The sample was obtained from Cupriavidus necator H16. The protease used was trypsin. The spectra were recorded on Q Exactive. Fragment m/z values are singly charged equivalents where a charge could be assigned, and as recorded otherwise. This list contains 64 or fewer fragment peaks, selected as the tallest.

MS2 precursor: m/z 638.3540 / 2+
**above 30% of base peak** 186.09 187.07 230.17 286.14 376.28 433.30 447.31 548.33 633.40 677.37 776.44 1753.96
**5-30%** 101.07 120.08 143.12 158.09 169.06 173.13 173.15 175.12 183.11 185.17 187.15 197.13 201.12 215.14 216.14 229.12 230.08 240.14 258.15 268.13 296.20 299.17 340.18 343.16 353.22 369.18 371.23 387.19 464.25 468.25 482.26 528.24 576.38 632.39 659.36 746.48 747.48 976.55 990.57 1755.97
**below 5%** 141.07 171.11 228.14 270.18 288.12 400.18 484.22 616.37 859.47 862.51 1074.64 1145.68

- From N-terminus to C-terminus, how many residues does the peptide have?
  10 residues in total.

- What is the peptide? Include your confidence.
  EGVITVEDGK(+229.16)
Est. probability: 0.95

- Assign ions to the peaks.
  - b2-H2O+, 169.06
- internal TV-CO, 173.13
- internal TV-H2O, 183.11
- b2+, 187.07
- internal IT-CO, 187.15
- internal IT-H2O, 197.13
- internal TV, 201.12
- internal IT, 215.14
- internal VE, 229.12
- cleaved tag, 230.17
- a3+, 258.15
- b3-H2O+, 268.13
- b3+, 286.14
- internal GVIT, 371.23
- y1+, 376.28
- y2+, 433.30
- b5-H2O+, 482.26
- y3+, 548.33
- y4-H2O+, 659.36
- y4+, 677.37
- y5+, 776.44
- y6-H2O+, 859.47
- y7+, 990.57